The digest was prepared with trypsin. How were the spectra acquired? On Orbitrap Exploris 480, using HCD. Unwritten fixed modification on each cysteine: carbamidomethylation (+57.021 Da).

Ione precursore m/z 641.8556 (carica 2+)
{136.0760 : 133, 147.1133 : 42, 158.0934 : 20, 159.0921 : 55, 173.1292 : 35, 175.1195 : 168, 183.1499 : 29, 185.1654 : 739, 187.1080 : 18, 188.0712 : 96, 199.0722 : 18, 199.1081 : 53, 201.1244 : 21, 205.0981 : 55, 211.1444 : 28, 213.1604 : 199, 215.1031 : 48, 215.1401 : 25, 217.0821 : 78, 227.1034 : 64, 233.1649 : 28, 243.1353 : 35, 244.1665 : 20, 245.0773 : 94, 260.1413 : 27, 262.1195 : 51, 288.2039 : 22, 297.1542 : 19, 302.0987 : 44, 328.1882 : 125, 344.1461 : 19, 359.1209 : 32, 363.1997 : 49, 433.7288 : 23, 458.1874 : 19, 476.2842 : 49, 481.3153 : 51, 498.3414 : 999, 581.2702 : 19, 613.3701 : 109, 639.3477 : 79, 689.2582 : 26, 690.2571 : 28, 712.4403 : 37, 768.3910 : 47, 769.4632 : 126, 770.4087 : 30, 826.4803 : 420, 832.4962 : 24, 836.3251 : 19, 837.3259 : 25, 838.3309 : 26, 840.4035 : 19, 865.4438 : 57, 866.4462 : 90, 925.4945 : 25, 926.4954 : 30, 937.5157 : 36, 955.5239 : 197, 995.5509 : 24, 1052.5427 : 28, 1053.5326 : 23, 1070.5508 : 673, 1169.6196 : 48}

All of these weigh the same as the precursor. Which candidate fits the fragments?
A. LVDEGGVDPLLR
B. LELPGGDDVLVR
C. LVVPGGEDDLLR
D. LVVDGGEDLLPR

Candidate A: LVDEGGVDPLLR. Ion matches (b and y): 12 for A, 3 for B, 5 for C and 6 for D.

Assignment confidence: 99%
Fragment matches: 175.1195 -> y1, 288.2039 -> y2, 498.3414 -> y4, 613.3701 -> y5, 712.4403 -> y6, 769.4632 -> y7, 826.4803 -> y8, 955.5239 -> y9, 1070.5508 -> y10, 1169.6196 -> y11, 213.1604 -> b2, 328.1882 -> b3, 158.0934 -> y1-NH3, 481.3153 -> y4-NH3, 937.5157 -> y9-H2O, 1052.5427 -> y10-H2O, 1053.5326 -> y10-NH3, 185.1654 -> a2, 183.1499 -> int. PL-CO, 187.1080 -> int. VD-CO, 211.1444 -> int. PL, 215.1031 -> int. VD, 217.0821 -> int. DE-CO, 245.0773 -> int. DE, 302.0987 -> int. DEG, 344.1461 -> int. VDE, 359.1209 -> int. DEGG